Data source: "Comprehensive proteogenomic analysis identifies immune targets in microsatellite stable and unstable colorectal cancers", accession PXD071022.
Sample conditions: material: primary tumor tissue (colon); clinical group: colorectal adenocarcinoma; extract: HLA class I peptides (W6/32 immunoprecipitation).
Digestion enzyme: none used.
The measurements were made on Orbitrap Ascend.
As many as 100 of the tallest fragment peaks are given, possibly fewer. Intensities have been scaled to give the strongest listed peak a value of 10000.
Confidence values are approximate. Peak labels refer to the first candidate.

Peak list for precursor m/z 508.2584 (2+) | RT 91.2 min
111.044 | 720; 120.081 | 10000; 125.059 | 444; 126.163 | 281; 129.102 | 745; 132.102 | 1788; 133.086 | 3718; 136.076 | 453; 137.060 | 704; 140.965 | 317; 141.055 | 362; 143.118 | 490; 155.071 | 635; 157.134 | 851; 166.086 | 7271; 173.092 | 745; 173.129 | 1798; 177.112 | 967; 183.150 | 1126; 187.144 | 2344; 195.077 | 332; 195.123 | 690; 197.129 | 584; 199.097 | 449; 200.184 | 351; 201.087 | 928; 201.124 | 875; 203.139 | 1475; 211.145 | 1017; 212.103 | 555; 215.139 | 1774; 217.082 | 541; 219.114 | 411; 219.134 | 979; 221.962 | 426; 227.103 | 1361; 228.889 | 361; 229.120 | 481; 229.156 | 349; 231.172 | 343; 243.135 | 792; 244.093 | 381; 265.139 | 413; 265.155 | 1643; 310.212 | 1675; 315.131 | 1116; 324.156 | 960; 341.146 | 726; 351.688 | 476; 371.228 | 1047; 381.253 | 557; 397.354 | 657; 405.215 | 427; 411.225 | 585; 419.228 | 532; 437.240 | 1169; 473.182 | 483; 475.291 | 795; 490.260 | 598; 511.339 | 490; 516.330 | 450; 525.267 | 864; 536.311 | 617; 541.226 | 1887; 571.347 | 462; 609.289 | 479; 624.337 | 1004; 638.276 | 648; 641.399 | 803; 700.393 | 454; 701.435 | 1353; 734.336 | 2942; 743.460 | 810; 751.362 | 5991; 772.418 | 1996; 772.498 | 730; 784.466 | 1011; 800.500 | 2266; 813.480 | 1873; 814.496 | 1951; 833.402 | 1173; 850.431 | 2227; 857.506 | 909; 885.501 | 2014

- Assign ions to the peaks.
  166.086 [y1], 265.155 [y2], 475.291 [y4], 201.087 [b2], 315.131 [b3], 541.226 [b5], 638.276 [b6], 751.362 [b7], 850.431 [b8], 734.336 [b7-NH3], 833.402 [b8-NH3], 173.092 [a2], 310.212 [int PLV], 324.156 [int PEP], 341.146 [int ENP], 437.240 [int PEPL], 536.311 [int PEPLV], 120.081 [immonium F]

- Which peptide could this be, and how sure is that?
  AENPEPLVF - 0.99

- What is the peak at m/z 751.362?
  That's b7 at m/z 751.362, in other words the first 7 residues (AENPEPL), charge 1+.

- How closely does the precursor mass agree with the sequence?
  Expected m/z 508.2584; deviation 0.0 ppm.

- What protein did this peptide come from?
  Cadherin-17 (CDH17, Q12864), residues 533 to 541.

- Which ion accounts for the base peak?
  The peak at m/z 120.081 is assigned to immonium F, which represents the immonium ion of phenylalanine.